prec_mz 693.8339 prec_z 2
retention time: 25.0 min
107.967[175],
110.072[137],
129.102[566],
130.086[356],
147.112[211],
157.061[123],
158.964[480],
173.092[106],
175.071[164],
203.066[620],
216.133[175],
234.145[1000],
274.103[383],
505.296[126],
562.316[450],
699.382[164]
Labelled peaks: 147.112 = y(1) +K | 234.145 = y(2) +S | 505.296 = y(5) +TGI | 562.316 = y(6) +G | 699.382 = y(7) +H | 203.066 = b(2) +SD | 274.103 = b(3) +A | 129.102 = y(1)-H2O | 130.086 = y(1)-NH3 | 216.133 = y(2)-H2O | 175.071 = a(2) | 173.092 = internal-AT | 110.072 = imm(H)
Possible identities:
  SDATQNAHGTGISK | high
Chemical formula: C55H91N19O23; Bonds covered: 7 of 13; Protein: Forkhead box protein J3 (FOXJ3, Q9UPW0); Location: 42-55; Organism: Homo sapiens; Measured neutral mass: 1385.653 Da

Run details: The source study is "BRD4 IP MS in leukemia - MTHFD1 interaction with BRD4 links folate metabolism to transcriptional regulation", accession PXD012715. The biological source of the sample is Homo sapiens. Sample conditions: strain: MV4-11; material: nuclear extract of leukemia cells; treatment: anti-BRD4 pull-down; extract: BRD4 immunopurification, on-bead digest. Peptides were generated by digestion with trypsin. Fragment spectra were generated by HCD and measured on Q Exactive.